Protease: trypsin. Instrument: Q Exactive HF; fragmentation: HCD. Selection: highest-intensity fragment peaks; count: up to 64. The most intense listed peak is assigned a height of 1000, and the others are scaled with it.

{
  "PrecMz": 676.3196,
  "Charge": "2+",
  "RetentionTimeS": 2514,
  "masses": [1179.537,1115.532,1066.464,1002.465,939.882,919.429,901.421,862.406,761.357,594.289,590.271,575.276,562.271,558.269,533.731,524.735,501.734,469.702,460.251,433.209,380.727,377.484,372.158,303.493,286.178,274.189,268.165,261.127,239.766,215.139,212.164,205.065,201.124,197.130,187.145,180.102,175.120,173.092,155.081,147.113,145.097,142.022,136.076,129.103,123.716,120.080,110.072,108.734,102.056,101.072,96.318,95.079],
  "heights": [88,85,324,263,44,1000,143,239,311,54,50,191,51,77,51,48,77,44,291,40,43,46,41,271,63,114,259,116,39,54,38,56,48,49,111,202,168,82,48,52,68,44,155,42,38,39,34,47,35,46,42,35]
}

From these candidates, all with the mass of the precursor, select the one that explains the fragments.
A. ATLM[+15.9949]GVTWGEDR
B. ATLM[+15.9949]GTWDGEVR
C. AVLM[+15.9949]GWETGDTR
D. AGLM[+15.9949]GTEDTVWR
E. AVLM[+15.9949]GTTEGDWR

B

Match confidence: near certain, 99%
Ions assigned:
  102.056 imm. E
  145.097 a2+
  155.081 b2-H2O+
  173.092 b2+
  175.120 y1+
  187.145 internal TL-CO
  197.130 internal TL-H2O
  205.065 internal M[+15.9949]G
  215.139 internal TL
  261.127 internal LM[+15.9949]
  268.165 b3-H2O+
  274.189 y2+
  286.178 b3+
  433.209 b4+
  460.251 y4+
  501.734 y9-CH4SO++
  524.735 y9-H2O++
  533.731 y9++
  575.276 y5+
  590.271 y10++
  761.357 y6+
  862.406 y7+
  901.421 y8-H2O+
  919.429 y8+
  1002.465 y9-CH4SO+
  1066.464 y9+
  1179.537 y10+